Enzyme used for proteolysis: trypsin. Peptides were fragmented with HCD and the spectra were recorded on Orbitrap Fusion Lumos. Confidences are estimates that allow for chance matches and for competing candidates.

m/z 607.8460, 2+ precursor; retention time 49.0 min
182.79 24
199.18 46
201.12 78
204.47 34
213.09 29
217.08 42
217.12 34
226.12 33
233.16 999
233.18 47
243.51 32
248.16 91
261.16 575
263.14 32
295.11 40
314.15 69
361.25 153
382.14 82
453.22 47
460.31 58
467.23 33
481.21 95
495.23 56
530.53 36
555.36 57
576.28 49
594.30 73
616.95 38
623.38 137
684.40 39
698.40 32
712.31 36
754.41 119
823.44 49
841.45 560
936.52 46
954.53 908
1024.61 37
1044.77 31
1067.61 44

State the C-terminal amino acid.
K (lysine).

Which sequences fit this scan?
FLLSMYVLTK, high

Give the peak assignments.
y2 (248.16), y3 (361.25), y4 (460.31), y5 (623.38), y6 (754.41), y7 (841.45), y8 (954.53), y9 (1067.61), b2 (261.16), y7-18 (823.44), y8-18 (936.52), a2 (233.16), internal LS (201.12), internal YV (263.14), internal MY (295.11), internal SMY (382.14), internal SMYV (481.21), internal LSMY (495.23)